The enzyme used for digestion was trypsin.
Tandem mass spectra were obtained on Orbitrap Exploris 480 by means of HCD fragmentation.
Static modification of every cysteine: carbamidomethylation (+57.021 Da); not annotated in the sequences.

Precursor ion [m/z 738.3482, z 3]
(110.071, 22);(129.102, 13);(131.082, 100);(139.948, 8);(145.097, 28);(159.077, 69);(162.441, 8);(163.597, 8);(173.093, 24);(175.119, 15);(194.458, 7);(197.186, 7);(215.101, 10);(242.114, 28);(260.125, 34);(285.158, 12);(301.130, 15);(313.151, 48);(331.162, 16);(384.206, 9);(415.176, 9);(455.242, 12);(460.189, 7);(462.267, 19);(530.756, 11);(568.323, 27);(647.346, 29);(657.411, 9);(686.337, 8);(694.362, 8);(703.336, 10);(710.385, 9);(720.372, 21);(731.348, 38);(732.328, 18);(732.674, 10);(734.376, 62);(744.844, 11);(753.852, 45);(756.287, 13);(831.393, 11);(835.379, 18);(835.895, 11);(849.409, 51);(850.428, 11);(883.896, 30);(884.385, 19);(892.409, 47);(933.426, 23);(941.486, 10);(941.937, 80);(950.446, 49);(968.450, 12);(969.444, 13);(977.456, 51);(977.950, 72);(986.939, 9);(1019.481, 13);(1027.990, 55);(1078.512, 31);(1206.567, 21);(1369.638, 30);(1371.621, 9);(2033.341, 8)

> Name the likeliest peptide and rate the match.
SATAVNYHYQQTDSGQSSIR
Probability correct: 0.99

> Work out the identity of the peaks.
ion	m/z
y(1)	175.119
y(4)	462.267
y(6)	647.346
y(7)	734.376
y(8)	849.409
y(9)	950.446
y(10)	1078.512
y(11)	1206.567
y(12)	1369.638
y(13)++	753.852
y(14)++	835.379
y(15)++	892.409
y(16)++	941.937
y(17)++	977.456
y(18)++	1027.990
b(2)	159.077
b(3)	260.125
b(4)	331.162
y(8)-H2O	831.393
y(9)-NH3	933.426
y(10)-H2O++	530.756
y(13)-H2O++	744.844
y(15)-NH3++	883.896
y(17)-H2O++	968.450
y(18)-NH3++	1019.481
b(3)-H2O	242.114
b(4)-H2O	313.151
a(2)	131.082
prec-H2O+++	732.328
prec-NH3+++	732.674
int. AT-CO	145.097
int. AT	173.093
int. AVN	285.158
int. YH	301.130
imm(H)	110.071
y(17)++ isotope	977.950

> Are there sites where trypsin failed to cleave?
Missed cleavages: none.

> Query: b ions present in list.
b2, b3 and b4.

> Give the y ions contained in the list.
y1, y4, y6, y7, y8, y9, y10, y11, y12, y13, y14, y15, y16, y17 and y18.

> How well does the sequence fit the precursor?
Theory gives m/z 738.3454; the error is then +3.7 ppm.